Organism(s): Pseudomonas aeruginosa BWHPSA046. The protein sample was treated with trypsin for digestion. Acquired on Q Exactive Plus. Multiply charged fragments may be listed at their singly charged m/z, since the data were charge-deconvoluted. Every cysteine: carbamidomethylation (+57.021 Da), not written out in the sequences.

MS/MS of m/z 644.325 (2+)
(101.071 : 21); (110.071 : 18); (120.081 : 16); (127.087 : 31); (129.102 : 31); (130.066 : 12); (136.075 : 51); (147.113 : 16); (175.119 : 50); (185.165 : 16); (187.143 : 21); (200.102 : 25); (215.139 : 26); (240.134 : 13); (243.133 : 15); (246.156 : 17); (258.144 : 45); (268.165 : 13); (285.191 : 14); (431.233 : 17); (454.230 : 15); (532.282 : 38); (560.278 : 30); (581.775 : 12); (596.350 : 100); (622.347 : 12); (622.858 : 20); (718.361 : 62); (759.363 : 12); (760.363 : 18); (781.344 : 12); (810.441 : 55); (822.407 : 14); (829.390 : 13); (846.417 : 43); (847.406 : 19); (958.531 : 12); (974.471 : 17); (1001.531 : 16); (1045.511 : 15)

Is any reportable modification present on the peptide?
No, nothing to report.

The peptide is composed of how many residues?
The peptide has 10 residues.

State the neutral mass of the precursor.
1286.635 Da, the result of (m/z minus 1.00728) times 2.

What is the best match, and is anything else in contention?
ELAQQWTQQR
Est. probability: 99%

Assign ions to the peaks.
175.119,y1
431.233,y3
532.282,y4
718.361,y5
846.417,y6
974.471,y7
1045.511,y8
243.133,b2
829.390,y6-NH3
215.139,a2
101.071,immonium Q

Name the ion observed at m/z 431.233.
What appears at m/z 431.233 is y3, namely the last 3 residues (QQR), charge 1+.

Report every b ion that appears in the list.
b2.